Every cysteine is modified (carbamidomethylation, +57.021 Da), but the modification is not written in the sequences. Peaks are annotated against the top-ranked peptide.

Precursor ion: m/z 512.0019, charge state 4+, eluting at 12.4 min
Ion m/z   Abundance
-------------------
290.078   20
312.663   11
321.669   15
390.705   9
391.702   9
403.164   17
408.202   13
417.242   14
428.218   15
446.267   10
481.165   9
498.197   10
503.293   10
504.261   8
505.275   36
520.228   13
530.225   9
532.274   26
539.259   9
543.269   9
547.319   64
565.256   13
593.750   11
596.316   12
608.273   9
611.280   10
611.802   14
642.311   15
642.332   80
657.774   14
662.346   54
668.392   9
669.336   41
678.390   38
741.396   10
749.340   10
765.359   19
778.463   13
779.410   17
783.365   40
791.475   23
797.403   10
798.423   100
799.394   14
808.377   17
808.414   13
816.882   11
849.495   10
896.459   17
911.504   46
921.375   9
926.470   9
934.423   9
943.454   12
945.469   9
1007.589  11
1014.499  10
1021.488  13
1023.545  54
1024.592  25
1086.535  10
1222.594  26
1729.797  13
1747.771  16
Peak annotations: {"y4": 446.267, "y5 +T": 547.319, "y6 +D": 662.346, "y7 +H": 799.394, "y9 +GS": 943.454, "y10 +A": 1014.499, "y11++ +A": 543.269, "y12 +H": 1222.594, "y12++": 611.802, "y12+++": 408.202, "y16++": 816.882, "y17 +D": 1747.771, "y16-NH3++": 808.377}
Sequences that fit:
1) ALLDGESHHAAGSHDTALSR, confident, 99%
Modifications: none | Precursor error: +3.1 ppm | Share of listed intensity explained: 22% | Cleavages seen: 10 of 19 | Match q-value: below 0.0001 | Species: Mus musculus | Residues the ladder does not order: A1-L3, G5-H8, G12-S13, A17-R20

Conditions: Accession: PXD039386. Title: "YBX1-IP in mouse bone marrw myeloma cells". Sampled organism(s): Mus musculus. The sample: material: bone marrow myeloma cells; treatment: immunoprecipitation with anti-YBX1 antibody; extract: YBX1 immunoprecipitate, in-gel trypsin digest. Enzyme: trypsin. The mass spectrometer used was Q Exactive HF, with CID as the fragmentation method.